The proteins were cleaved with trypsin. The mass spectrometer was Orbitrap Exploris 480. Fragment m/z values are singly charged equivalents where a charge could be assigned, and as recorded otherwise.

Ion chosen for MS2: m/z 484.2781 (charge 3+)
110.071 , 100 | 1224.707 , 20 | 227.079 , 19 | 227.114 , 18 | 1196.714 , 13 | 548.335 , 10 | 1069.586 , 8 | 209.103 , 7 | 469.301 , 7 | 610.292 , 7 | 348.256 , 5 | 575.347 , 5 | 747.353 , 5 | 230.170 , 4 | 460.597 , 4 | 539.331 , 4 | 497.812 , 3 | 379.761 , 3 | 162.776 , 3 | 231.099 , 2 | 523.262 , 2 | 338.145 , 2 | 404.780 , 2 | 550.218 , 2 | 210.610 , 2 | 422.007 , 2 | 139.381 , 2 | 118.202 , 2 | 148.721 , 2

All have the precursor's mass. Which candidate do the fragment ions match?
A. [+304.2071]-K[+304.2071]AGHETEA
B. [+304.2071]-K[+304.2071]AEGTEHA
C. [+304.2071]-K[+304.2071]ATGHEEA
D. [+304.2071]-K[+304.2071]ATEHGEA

It is B, [+304.2071]-K[+304.2071]AEGTEHA.

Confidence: near certain
Explained peaks: 110.071 -> immonium H, 209.103 -> y(2)-H2O, 227.114 -> y(2), 231.099 -> internal TE, 338.145 -> y(3)-H2O, 404.780 -> b(2)++, 469.301 -> b(3)++, 497.812 -> b(4)++, 539.331 -> b(5)-H2O++, 548.335 -> b(5)++, 1196.714 -> a(6), 1224.707 -> b(6)